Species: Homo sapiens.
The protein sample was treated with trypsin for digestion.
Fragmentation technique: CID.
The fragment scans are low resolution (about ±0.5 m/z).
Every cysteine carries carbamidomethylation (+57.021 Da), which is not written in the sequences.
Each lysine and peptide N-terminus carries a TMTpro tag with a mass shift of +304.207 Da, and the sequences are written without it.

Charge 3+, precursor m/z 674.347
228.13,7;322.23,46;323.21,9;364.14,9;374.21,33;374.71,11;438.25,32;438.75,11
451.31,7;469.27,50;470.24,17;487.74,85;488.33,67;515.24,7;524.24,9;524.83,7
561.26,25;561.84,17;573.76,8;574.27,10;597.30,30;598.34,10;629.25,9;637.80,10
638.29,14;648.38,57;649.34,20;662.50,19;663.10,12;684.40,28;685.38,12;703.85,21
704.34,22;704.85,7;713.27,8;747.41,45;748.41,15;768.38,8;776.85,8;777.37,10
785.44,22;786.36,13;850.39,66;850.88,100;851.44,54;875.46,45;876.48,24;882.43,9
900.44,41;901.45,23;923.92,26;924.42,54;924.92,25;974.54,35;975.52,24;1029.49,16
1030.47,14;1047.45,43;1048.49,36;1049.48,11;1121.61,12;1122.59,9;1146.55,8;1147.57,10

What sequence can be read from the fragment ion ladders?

With m/z 674.347 and charge 3+, the precursor has a neutral mass of 2020.019 Da.

y ladder, starting at 19.018 for water plus a proton, read from the C-terminus:
y2 322.23: +303.21 = a gap consistent with F + R, or M(+15.99) + R
y3 469.27: +147.04 = F
y4 597.30: +128.03 = Q
y5 684.40: +87.10 = S
y6 785.44: +101.04 = T
y7 900.44: +115.00 = D
y8 1047.45: +147.01 = F
y9 1146.55: +99.10 = V
MH+ - last y ion: 874.48 = an open gap

b ions: N-terminus first, starting mass one proton (1.007):
b(n) 648.38: +647.37 = an open gap
b(n) 747.41: +99.03 = V
b(n) 875.46: +128.05 = Q
b(n) 974.54: +99.08 = V
b(n) 1121.61: +147.07 = F

What the steps support is [647.37]VQVFDTSQF[303.21]; they leave the rest open.

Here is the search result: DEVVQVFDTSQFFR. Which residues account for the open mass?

- [TMTpro]-DEV: calculated 647.345, observed 647.37
- FR: calculated 303.170, observed 303.21
The whole peptide comes to 2020.023 Da, against 2020.019 measured.

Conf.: firm
Ions assigned:
  322.23 y2
  469.27 y3
  470.24 y3 M+1
  515.24 y8-18(2+)
  524.24 y8(2+)
  561.26 b7(2+)
  574.27 y9(2+)
  597.30 y4
  598.34 y4 M+1
  638.29 y10(2+)
  648.38 b3
  649.34 b3 M+1
  684.40 y5
  685.38 y5 M+1
  703.85 b10-18(2+)
  713.27 b10(2+)
  747.41 b4
  748.41 b4 M+1
  777.37 b11(2+)
  785.44 y6
  786.36 y6 M+1
  850.88 b12(2+)
  875.46 b5
  876.48 b5 M+1
  882.43 y7-18
  900.44 y7
  901.45 y7 M+1
  924.42 b13(2+)
  974.54 b6
  975.52 b6 M+1
  1029.49 y8-18
  1047.45 y8
  1048.49 y8 M+1
  1121.61 b7
  1122.59 b7 M+1
  1146.55 y9